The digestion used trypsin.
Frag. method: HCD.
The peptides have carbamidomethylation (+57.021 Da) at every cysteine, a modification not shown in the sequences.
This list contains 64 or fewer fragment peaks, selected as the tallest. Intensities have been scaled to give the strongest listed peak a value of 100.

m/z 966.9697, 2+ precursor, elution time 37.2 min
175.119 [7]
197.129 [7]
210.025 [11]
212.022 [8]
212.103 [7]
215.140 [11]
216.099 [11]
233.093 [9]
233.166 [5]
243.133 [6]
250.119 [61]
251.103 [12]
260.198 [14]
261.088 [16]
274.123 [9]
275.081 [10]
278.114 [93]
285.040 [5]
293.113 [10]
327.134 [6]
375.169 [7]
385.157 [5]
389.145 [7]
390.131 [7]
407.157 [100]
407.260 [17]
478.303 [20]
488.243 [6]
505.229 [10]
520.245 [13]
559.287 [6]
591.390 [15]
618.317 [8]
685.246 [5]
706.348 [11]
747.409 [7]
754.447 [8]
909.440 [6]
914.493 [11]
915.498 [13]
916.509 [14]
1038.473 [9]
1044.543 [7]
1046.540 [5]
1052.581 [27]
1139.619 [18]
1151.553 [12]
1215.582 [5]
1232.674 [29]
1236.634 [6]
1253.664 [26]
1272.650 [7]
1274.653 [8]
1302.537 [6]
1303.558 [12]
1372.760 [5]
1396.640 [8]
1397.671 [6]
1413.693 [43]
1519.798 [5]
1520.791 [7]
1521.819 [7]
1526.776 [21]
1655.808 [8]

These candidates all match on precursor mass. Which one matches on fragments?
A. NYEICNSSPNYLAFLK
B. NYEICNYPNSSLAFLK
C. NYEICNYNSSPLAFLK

A: NYEICNSSPNYLAFLK. b and y ions matched: 14 for A, 12 for B and 12 for C.

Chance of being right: 99%
Fragment matches: {"b3": 407.157, "b2": 278.114, "a2": 250.119, "y12": 1413.693, "y9": 1052.581, "y11": 1253.664, "y13": 1526.776, "y4": 478.303, "y10": 1139.619, "y3": 407.260, "b2-NH3": 261.088, "y5": 591.390, "y2": 260.198, "b4": 520.245, "int(EI-CO)": 215.140, "int(YE)": 293.113, "int(CN)": 275.081, "int(IC)": 274.123, "y6": 754.447, "y11-H2O²⁺": 618.317, "y12-NH3": 1396.640, "y14": 1655.808, "b3-H2O": 389.145, "b3-NH3": 390.131, "int(PN)": 212.103, "int(PNY)": 375.169, "int(PNYLA)": 559.287, "y11-NH3": 1236.634, "int(EI)": 243.133}